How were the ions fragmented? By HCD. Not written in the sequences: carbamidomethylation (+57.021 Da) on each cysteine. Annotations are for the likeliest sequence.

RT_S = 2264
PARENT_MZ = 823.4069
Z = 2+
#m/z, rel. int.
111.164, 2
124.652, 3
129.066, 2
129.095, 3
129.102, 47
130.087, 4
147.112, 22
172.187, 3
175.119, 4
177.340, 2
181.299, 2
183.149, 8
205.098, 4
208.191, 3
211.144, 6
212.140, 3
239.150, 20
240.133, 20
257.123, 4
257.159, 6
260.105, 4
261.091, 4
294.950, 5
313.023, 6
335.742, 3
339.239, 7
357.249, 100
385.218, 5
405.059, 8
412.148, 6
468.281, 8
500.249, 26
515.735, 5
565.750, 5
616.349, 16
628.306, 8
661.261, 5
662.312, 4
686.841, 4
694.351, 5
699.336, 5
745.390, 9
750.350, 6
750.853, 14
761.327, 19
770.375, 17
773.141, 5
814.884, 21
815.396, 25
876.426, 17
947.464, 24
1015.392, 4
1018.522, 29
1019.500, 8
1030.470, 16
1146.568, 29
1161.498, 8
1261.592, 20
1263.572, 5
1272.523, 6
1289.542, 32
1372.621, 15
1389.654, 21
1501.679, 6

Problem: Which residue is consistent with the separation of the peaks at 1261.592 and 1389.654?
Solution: Peak-to-peak difference 128.062; matches glutamine (Q), residue mass 128.059.

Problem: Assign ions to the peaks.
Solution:
mz,ion
357.249,y3
129.102,y1-H2O
1289.542,b12
1018.522,y9
1146.568,y11
500.249,b4
947.464,y8
147.112,y1
1389.654,y13
814.884,precursor-NH3++
1261.592,y12
239.150,b2-H2O
240.133,b2-NH3
876.426,y7
770.375,b8
1030.470,b10
616.349,y5
1372.621,y13-NH3
750.853,y14-NH3++
745.390,y6
628.306,b6
183.149,int PL-CO
468.281,y4-NH3
1161.498,b11
339.239,y3-H2O
750.350,b14++
211.144,int PL
257.159,b2
1272.523,b12-NH3
699.336,b7
385.218,b3
515.735,b10++
260.105,int MQ
130.087,y1-NH3
261.091,int ME
257.123,int QQ
129.066,int GA

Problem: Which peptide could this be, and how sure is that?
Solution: KQQDGAAAMEMQPLK
Posterior probability: 0.99
Other contenders: -

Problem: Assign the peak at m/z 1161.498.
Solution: At m/z 1161.498: b11, corresponding to the first 11 residues (KQQDGAAAMEM), charge 1+.

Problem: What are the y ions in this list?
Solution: y1, y3, y5, y6, y7, y8, y9, y11, y12 and y13.

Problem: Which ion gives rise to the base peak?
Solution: m/z 357.249 is due to y3, that is, the last 3 residues (PLK), charge 1+.